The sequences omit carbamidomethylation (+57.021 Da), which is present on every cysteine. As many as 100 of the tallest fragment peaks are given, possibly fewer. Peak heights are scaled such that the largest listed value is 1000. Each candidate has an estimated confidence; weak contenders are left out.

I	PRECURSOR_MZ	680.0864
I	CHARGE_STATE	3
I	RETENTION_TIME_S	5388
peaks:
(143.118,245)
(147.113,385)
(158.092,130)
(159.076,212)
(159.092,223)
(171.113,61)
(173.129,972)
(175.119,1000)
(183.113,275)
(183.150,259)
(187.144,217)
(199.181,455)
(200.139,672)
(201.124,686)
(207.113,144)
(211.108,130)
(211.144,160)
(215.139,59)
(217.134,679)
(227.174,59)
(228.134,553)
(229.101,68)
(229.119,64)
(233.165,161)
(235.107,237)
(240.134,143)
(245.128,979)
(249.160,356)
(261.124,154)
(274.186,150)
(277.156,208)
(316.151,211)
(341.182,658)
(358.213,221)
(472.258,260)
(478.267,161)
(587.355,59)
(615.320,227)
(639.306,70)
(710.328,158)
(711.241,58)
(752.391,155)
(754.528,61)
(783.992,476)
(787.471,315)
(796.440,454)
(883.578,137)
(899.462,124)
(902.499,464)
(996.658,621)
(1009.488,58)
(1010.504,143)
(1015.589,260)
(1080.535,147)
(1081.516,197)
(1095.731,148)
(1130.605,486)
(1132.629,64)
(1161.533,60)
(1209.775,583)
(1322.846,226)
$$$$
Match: TGISIPFINVLELRPLKK (very high)
Elemental formula: C96H164N24O24 | Theoretical neutral mass: 2037.2350 Da | Observed mass: 2037.237 Da | Order not fixed by the main ion series: T1-G2, I3-I5, P6-F7, L13-K17
Interpreted peaks: 147.113 y1, 754.528 y6, 883.578 y7, 996.658 y8, 1095.731 y9, 1209.775 y10, 1322.846 y11, 783.992 y13++, 159.076 b2, 341.182 b4-H2O, 358.213 int IPF, 472.258 int PFIN

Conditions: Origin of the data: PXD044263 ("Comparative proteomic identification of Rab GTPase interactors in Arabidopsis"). Material from Arabidopsis thaliana was analysed. Conditions of this sample: strain: Col-0; material: roots; treatment: naphthyl acetic acid; dose: 5 µM; time: 3 days after treatment (17 days growth); medium: 0.3x Murashige and Skoog, 1% sucrose, liquid; extract: anti-GFP co-immunoprecipitation of crosslinked microsomes. Cleaved with trypsin. The spectra were recorded on Q Exactive.